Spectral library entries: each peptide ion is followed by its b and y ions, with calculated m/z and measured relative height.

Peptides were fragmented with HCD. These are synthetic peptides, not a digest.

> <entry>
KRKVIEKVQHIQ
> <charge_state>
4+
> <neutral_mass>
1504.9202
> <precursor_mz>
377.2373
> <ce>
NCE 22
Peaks
m/z 623.891 I 479 [b(10)(2+)]
m/z 497.788 I 98 [y(8)(2+)]
m/z 453.958 I 646 [b(11)(3+)]
m/z 441.798 I 111 [b(7)(2+)]
m/z 416.263 I 1000 [b(10)(3+)]
m/z 260.160 I 182 [y(2)]
m/z 147.076 I 584 [y(1)]
//

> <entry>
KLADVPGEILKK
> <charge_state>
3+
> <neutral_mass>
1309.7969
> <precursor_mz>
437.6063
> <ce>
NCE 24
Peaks
m/z 1036.604 I 26 [b(10)]
m/z 998.588 I 27 [y(9)]
m/z 923.520 I 31 [b(9)]
m/z 883.561 I 12 [y(8)]
m/z 810.436 I 146 [b(8)]
m/z 784.493 I 432 [y(7)]
m/z 687.440 I 396 [y(6)]
m/z 681.393 I 78 [b(7)]
m/z 630.419 I 93 [y(5)]
m/z 591.858 I 240 [y(11)(2+)]
m/z 535.316 I 221 [y(10)(2+)]
m/z 527.319 I 677 [b(5)]
m/z 501.376 I 170 [y(4)]
m/z 499.798 I 23 [y(9)(2+)]
m/z 442.284 I 125 [y(8)(2+)]
m/z 428.250 I 310 [b(4)]
m/z 405.721 I 16 [b(8)(2+)]
m/z 392.750 I 1000 [y(7)(2+)]
m/z 388.292 I 139 [y(3)]
m/z 341.200 I 13 [b(7)(2+)]
m/z 315.713 I 21 [y(5)(2+)]
m/z 312.689 I 27 [b(6)(2+)]
m/z 275.208 I 46 [y(2)]
m/z 251.192 I 60 [y(4)(2+)]
m/z 242.186 I 51 [b(2)]
m/z 147.113 I 61 [y(1)]
//

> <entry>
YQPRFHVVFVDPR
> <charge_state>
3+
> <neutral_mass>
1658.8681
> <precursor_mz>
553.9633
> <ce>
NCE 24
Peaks
m/z 1271.701 I 26 [y(10)]
m/z 1027.547 I 32 [b(8)]
m/z 928.479 I 82 [b(7)]
m/z 829.410 I 68 [b(6)]
m/z 732.404 I 48 [y(6)]
m/z 694.859 I 706 [b(11)(2+)]
m/z 684.880 I 99 [y(11)(2+)]
m/z 637.346 I 25 [b(10)(2+)]
m/z 633.336 I 104 [y(5)]
m/z 587.811 I 134 [b(9)(2+)]
m/z 545.283 I 172 [b(4)]
m/z 514.277 I 148 [b(8)(2+)]
m/z 464.743 I 175 [b(7)(2+)]
m/z 415.209 I 64 [b(6)(2+)]
m/z 292.129 I 116 [b(2)]
m/z 272.172 I 1000 [y(2)]
m/z 175.119 I 79 [y(1)]
//

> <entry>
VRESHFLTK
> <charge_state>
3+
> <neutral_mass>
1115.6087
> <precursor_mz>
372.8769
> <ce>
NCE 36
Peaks
m/z 756.379 I 78 [b(6)]
m/z 609.310 I 1000 [b(5)]
m/z 508.313 I 56 [y(4)]
m/z 472.251 I 391 [b(4)]
m/z 435.235 I 9 [b(7)(2+)]
m/z 385.219 I 114 [b(3)]
m/z 378.693 I 104 [b(6)(2+)]
m/z 361.245 I 102 [y(3)]
m/z 323.190 I 14 [y(5)(2+)]
m/z 305.159 I 465 [b(5)(2+)]
m/z 256.177 I 116 [b(2)]
m/z 248.160 I 368 [y(2)]
m/z 147.113 I 268 [y(1)]
//

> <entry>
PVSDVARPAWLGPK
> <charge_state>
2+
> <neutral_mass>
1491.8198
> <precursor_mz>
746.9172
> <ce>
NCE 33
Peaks
m/z 1395.774 I 151 [y(13)]
m/z 1296.706 I 724 [y(12)]
m/z 1249.669 I 559 [b(12)]
m/z 1209.674 I 108 [y(11)]
m/z 1192.647 I 475 [b(11)]
m/z 1094.647 I 204 [y(10)]
m/z 1079.563 I 309 [b(10)]
m/z 995.578 I 231 [y(9)]
m/z 924.541 I 85 [y(8)]
m/z 893.484 I 128 [b(9)]
m/z 768.440 I 324 [y(7)]
m/z 725.394 I 254 [b(7)]
m/z 698.391 I 168 [y(13)(2+)]
m/z 648.857 I 323 [y(12)(2+)]
m/z 625.338 I 70 [b(12)(2+)]
m/z 605.341 I 36 [y(11)(2+)]
m/z 600.350 I 95 [y(5)]
m/z 596.827 I 40 [b(11)(2+)]
m/z 569.293 I 47 [b(6)]
m/z 547.827 I 259 [y(10)(2+)]
m/z 540.285 I 75 [b(10)(2+)]
m/z 498.256 I 81 [b(5)]
m/z 414.271 I 294 [y(4)]
m/z 399.187 I 250 [b(4)]
m/z 301.187 I 1000 [y(3)]
m/z 284.160 I 103 [b(3)]
m/z 244.166 I 724 [y(2)]
m/z 197.128 I 364 [b(2)]
m/z 147.113 I 144 [y(1)]
//

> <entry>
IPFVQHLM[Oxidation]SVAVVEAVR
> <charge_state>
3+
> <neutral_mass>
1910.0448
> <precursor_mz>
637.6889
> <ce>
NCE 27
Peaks
m/z 1454.778 I 11 [y(13)]
m/z 1338.724 I 12 [b(12)]
m/z 1326.720 I 28 [y(12)]
m/z 1239.655 I 26 [b(11)]
m/z 1189.661 I 57 [y(11)]
m/z 1168.618 I 13 [b(10)]
m/z 1076.577 I 114 [y(10)]
m/z 1069.550 I 10 [b(9)]
m/z 982.518 I 17 [b(8)]
m/z 929.541 I 259 [y(9)]
m/z 899.488 I 1000 [y(16)(2+)]
m/z 850.961 I 983 [y(15)(2+)]
m/z 842.509 I 108 [y(8)]
m/z 835.482 I 37 [b(7)]
m/z 783.921 I 17 [b(14)(2+)]
m/z 777.427 I 360 [y(14)(2+)]
m/z 743.441 I 885 [y(7)]
m/z 727.893 I 148 [y(13)(2+)]
m/z 722.398 I 144 [b(6)]
m/z 719.400 I 122 [b(13)(2+)]
m/z 672.404 I 485 [y(6)]
m/z 669.866 I 56 [b(12)(2+)]
m/z 663.864 I 168 [y(12)(2+)]
m/z 620.331 I 247 [b(11)(2+)]
m/z 595.334 I 56 [y(11)(2+)]
m/z 584.813 I 95 [b(10)(2+)]
m/z 573.336 I 656 [y(5)]
m/z 538.792 I 41 [y(10)(2+)]
m/z 535.279 I 166 [b(9)(2+)]
m/z 491.763 I 185 [b(8)(2+)]
m/z 474.267 I 346 [y(4)]
m/z 457.281 I 21 [b(4)]
m/z 418.245 I 47 [b(7)(2+)]
m/z 372.224 I 12 [y(7)(2+)]
m/z 361.703 I 88 [b(6)(2+)]
m/z 358.213 I 45 [b(3)]
m/z 345.224 I 161 [y(3)]
m/z 336.706 I 37 [y(6)(2+)]
m/z 287.171 I 63 [y(5)(2+)]
m/z 274.187 I 31 [y(2)]
m/z 211.144 I 226 [b(2)]
m/z 175.119 I 81 [y(1)]
//

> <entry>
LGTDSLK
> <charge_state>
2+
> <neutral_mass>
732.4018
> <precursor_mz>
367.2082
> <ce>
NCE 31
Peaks
m/z 620.325 I 1000 [y(6)]
m/z 563.304 I 185 [y(5)]
m/z 474.219 I 37 [b(5)]
m/z 462.256 I 65 [y(4)]
m/z 347.229 I 170 [y(3)]
m/z 260.197 I 103 [y(2)]
m/z 171.113 I 124 [b(2)]
m/z 147.113 I 280 [y(1)]
//

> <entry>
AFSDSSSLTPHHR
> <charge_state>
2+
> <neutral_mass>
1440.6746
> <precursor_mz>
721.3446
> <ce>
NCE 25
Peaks
m/z 1267.570 I 182 [b(12)]
m/z 1223.576 I 186 [y(11)]
m/z 1136.544 I 80 [y(10)]
m/z 1130.511 I 54 [b(11)]
m/z 1021.517 I 145 [y(9)]
m/z 934.485 I 250 [y(8)]
m/z 896.400 I 74 [b(9)]
m/z 847.453 I 289 [y(7)]
m/z 795.352 I 67 [b(8)]
m/z 760.421 I 211 [y(6)]
m/z 685.826 I 71 [y(12)(2+)]
m/z 647.337 I 457 [y(5)]
m/z 612.292 I 538 [y(11)(2+)]
m/z 568.776 I 141 [y(10)(2+)]
m/z 546.290 I 1000 [y(4)]
m/z 511.262 I 258 [y(9)(2+)]
m/z 508.204 I 50 [b(5)]
m/z 421.172 I 53 [b(4)]
m/z 312.178 I 207 [y(2)]
m/z 306.145 I 47 [b(3)]
m/z 219.113 I 155 [b(2)]
m/z 175.119 I 193 [y(1)]
//

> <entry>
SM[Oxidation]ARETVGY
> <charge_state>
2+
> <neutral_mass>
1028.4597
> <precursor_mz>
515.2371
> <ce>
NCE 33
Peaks
m/z 848.393 I 436 [b(8)]
m/z 795.400 I 301 [y(7)]
m/z 791.372 I 619 [b(7)]
m/z 724.362 I 50 [y(6)]
m/z 692.303 I 572 [b(6)]
m/z 591.255 I 67 [b(5)]
m/z 462.213 I 29 [b(4)]
m/z 396.189 I 11 [b(7)(2+)]
m/z 346.655 I 121 [b(6)(2+)]
m/z 338.171 I 25 [y(3)]
m/z 306.112 I 22 [b(3)]
m/z 296.131 I 15 [b(5)(2+)]
m/z 239.103 I 904 [y(2)]
m/z 235.075 I 70 [b(2)]
m/z 182.081 I 1000 [y(1)]
//